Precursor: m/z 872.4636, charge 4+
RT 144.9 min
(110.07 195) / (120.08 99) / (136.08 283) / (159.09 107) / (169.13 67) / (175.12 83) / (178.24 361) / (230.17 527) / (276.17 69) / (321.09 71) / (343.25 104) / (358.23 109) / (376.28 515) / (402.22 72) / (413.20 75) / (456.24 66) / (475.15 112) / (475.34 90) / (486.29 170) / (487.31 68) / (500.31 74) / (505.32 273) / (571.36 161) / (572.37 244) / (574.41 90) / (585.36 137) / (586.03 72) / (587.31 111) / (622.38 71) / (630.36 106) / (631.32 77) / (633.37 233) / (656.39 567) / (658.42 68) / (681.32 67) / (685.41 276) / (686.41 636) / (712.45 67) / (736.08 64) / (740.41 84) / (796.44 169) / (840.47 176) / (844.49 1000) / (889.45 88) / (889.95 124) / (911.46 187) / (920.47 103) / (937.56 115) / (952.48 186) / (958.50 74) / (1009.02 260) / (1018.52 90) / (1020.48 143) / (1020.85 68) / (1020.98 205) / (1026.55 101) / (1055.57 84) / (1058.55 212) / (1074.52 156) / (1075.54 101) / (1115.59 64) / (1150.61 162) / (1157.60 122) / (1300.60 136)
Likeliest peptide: [+229.1629]-QQVAPM[+15.9949]DDETGK[+229.1629]ELVLALYDYQEK[+229.1629], 99%
Molecular formula: C146[13C]12H251N32[15N]3O50S | Monoisotopic mass: 3485.8208 Da | Share of listed intensity explained: 40% | Protein match: Spectrin alpha, non-erythrocytic 1 (SPTAN1, A0ABI8AFI9) | Location: 958-981 | Neutral mass: 3485.825 Da | Residues the ladder does not order: P5-E13, L16-A17
Fragment annotation: 136.08 Imm-Y; 230.17 intact tag; 358.23 b1; 376.28 y1; 456.24 y5++; 475.15 internal PM[+15.9949]DD; 486.29 b2; 487.31 y2-H2O; 505.32 y2; 585.36 b3; 633.37 y3; 656.39 b4; 796.44 y4; 911.46 y5; 952.48 b13++; 1009.02 b14++; 1058.55 b15++; 1074.52 y6; 1150.61 b17++

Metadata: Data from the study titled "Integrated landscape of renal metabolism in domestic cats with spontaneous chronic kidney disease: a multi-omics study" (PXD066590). The sample derives from Felis catus. The sample: material: kidney cortex. Protease for the digest: trypsin. Run on Orbitrap Fusion Lumos.